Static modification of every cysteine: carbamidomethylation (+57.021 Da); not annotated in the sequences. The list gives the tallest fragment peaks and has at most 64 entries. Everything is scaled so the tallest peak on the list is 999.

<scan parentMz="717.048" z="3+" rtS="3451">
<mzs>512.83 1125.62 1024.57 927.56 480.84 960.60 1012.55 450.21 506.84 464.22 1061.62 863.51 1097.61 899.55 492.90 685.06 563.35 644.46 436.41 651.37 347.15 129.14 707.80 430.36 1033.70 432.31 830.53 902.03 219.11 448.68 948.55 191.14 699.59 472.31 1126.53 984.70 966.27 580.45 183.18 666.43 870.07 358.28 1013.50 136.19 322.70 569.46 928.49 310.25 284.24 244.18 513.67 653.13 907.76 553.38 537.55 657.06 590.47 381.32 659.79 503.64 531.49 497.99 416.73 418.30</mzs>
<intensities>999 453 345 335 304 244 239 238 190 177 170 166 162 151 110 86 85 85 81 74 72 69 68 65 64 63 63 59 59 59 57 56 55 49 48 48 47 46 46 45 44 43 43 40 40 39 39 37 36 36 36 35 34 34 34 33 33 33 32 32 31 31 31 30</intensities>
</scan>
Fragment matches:
244.18,y2 +PK
644.46,y5 +PM(+15.99)R
322.70,y5 2+
358.28,y6 2+ +A
830.53,y7 +D
927.56,y8 +P
464.22,y8 2+
1024.57,y9 +P
512.83,y9 2+
569.46,y10 2+ +L
902.03,y16 2+
966.27,y17 2+ +Q
219.11,b2 +M(+15.99)A
347.15,b3 +Q
899.55,b8
450.21,b8 2+
1012.55,b9 +I
506.84,b9 2+
1125.62,b10 +L
563.35,b10 2+
129.14,y1-H2O
191.14,a2
1097.61,a10
928.49,y8 13C
1013.50,b9 13C
1126.53,b10 13C
Peptide call: M(+15.99)AQGERPLILPPDAPM(+15.99)RPK
Confidence: firm, 99%
Modified residues: oxidation on M1 and oxidation on M16 | Chemical formula: C93H157N27O27S2 | Calculated mass: 2148.1184 Da | Bond coverage: 10 of 18 | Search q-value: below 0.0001 | Measured neutral mass: 2148.122 Da | Order taken from the database: M1-A2, G4-L8, P15-R17, P18-K19

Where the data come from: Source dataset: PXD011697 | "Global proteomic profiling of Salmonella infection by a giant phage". Sampled organism(s): Salmonella phage SPN3US. The sample: material: cells; medium: M9CA medium with glucose. Proteins were cut into peptides with trypsin. MS instrument: Orbitrap Fusion Lumos. Fragment tolerance: 0.5 m/z.